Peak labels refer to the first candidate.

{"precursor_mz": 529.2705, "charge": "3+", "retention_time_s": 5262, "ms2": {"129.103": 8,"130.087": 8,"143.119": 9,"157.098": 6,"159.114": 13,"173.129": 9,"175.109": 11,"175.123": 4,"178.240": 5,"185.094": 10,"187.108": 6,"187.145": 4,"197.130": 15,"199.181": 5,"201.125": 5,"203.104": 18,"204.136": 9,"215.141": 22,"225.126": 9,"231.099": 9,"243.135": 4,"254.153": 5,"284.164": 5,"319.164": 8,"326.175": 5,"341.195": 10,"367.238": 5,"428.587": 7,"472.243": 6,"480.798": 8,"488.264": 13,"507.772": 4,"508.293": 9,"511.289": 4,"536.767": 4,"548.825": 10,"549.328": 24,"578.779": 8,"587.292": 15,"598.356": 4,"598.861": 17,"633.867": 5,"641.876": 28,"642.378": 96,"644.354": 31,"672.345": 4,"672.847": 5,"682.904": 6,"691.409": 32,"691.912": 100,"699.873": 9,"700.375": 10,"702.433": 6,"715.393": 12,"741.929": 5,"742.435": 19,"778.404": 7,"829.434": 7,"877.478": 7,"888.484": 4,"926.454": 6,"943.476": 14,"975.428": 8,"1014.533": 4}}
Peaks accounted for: y2 +GK at 204.14, y3 +H at 341.20, y4 +F at 488.26, y6 +GV at 644.35, y7 +A at 715.39, y8 +N at 829.43, y9 +N at 943.48, y9^2 at 472.24, y10^2 +E at 536.77, y11^2 +T at 587.29, y13^2 +GL at 672.35, b2 +EL at 243.14, y1-H2O at 129.10, y1-NH3 at 130.09, y2-NH3 at 187.11, y9-NH3 at 926.45, y11-NH3^2 at 578.78, b2-H2O at 225.13, a2 at 215.14, y13^2+i at 672.85
Best candidate: ELGLTENNAGVFHGK
Estimated confidence: 99%
PTMs: none | Formula: C69H108N20O23 | Calculated monoisotopic mass: 1584.7896 Da | Mass error: +0.0 ppm | Backbone bonds with an ion: 10 of 14 | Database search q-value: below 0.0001 | Protein: Putative aldehyde dehydrogenase family 7 member A1 homolog (alh-9, P46562) | Residues whose order the peaks leave open: E1-L2, G3-L4, G10-V11, G14-K15

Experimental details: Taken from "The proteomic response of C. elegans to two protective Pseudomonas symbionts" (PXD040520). organism=Caenorhabditis elegans. Sample conditions: material: whole body; genotype: wild type; treatment: Pseudomonas lurida MYb11; time: 12 h post L4 (young adult); medium: peptone-free medium plates. The protease used was trypsin. Tandem mass spectra were obtained on Orbitrap Fusion Lumos by means of HCD fragmentation.